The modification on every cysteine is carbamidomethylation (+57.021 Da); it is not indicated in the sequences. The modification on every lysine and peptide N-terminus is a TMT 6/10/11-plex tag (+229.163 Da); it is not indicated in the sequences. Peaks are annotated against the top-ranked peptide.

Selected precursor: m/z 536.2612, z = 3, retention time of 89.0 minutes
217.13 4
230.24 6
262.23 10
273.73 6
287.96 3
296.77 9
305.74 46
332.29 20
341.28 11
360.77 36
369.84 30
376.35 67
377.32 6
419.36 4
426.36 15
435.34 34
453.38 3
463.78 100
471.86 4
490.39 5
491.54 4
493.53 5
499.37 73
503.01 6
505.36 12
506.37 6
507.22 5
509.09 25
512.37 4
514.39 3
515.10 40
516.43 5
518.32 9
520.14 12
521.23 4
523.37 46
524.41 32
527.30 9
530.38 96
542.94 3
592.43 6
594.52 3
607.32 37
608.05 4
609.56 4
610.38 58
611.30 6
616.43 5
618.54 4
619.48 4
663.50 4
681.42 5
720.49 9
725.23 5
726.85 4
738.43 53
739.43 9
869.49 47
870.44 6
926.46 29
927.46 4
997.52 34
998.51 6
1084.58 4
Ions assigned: 376.35 is y_1, 523.37 is y_2, 262.23 is y_2(2+), 610.38 is y_3, 305.74 is y_3(2+), 681.42 is y_4, 341.28 is y_4(2+), 369.84 is y_5(2+), 869.49 is y_6, 607.32 is b_3, 926.46 is b_6, 463.78 is b_6(2+), 997.52 is b_7, 499.37 is b_7(2+), 1084.58 is b_8, 542.94 is b_8(2+), 616.43 is b_9(2+), 505.36 is y_2-18, 592.43 is y_3-18, 663.50 is y_4-18, 490.39 is b_7-18(2+), 426.36 is b_5-18(2+) or y_6-18(2+), 435.34 is y_6(2+) or b_5(2+), 720.49 is y_5-18 or b_4-18, 738.43 is y_5 or b_4, 530.38 is p-18(3+), 377.32 is y_1 13C, 611.30 is y_3 13C, 870.44 is y_6 13C, 927.46 is b_6 13C, 998.51 is b_7 13C
Best match: DDFMMGASM[Oxidation]K [0.99]
Molecular formula: C62[13C]8H113N13[15N]2O21S3
Precursor mass error: +0.7 ppm
Share of listed intensity explained: 74%
Cleavages seen: 7 of 9
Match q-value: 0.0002
Protein match: RRP15-like protein (RRP15, Q9Y3B9)
Protein positions: 251-260
Precursor neutral mass: 1605.762 Da
Stretches of unproven order: D1-F3

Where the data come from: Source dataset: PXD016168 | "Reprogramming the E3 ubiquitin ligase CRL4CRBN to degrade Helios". The sample was taken from Homo sapiens. Proteins were subjected to digestion with trypsin. The measurements used Orbitrap Fusion Lumos as the mass spectrometer and CID for fragmentation. Fragment tolerance: 0.5 m/z.